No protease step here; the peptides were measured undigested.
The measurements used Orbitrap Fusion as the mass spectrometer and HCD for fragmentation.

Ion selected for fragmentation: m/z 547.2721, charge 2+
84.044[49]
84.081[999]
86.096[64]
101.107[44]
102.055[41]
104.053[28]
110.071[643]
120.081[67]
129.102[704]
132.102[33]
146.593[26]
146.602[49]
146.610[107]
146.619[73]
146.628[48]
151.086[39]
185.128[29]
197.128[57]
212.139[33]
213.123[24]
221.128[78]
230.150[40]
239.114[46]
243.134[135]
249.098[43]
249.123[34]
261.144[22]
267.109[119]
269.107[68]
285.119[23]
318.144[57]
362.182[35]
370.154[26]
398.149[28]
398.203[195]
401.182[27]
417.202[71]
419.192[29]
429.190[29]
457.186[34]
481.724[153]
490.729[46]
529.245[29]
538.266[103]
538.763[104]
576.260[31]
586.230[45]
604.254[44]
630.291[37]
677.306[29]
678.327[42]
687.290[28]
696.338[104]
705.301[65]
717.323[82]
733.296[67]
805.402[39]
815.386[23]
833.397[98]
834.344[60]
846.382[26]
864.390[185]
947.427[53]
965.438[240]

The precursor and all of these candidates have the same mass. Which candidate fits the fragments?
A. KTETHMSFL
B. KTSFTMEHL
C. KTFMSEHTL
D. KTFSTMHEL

KTFSTMHEL, choice D.

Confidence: 99%
What each peak is: 84.044 -> Imm-E-H2O; 84.081 -> Imm-K-NH3; 86.096 -> Imm-L/I; 101.107 -> a1; 102.055 -> Imm-E; 104.053 -> Imm-M; 110.071 -> Imm-H; 120.081 -> Imm-F; 132.102 -> y1; 212.139 -> b2-H2O; 213.123 -> b2-NH3; 221.128 -> int. TF-CO; 230.150 -> b2; 239.114 -> int. HE-CO; 243.134 -> y2-H2O; 249.098 -> int. HE-H2O; 249.123 -> int. TF; 261.144 -> y2; 267.109 -> int. HE; 269.107 -> int. MH; 370.154 -> int. TMH; 398.149 -> int. MHE; 398.203 -> y3; 417.202 -> b7^2; 457.186 -> int. STMH; 481.724 -> b8^2; 529.245 -> y4; 538.266 -> precursor-H2O^2; 538.763 -> precursor-NH3^2; 630.291 -> y5; 678.327 -> b6-H2O; 696.338 -> b6; 717.323 -> y6; 805.402 -> a7; 815.386 -> b7-H2O; 833.397 -> b7; 846.382 -> y7-H2O; 864.390 -> y7; 947.427 -> y8-H2O; 965.438 -> y8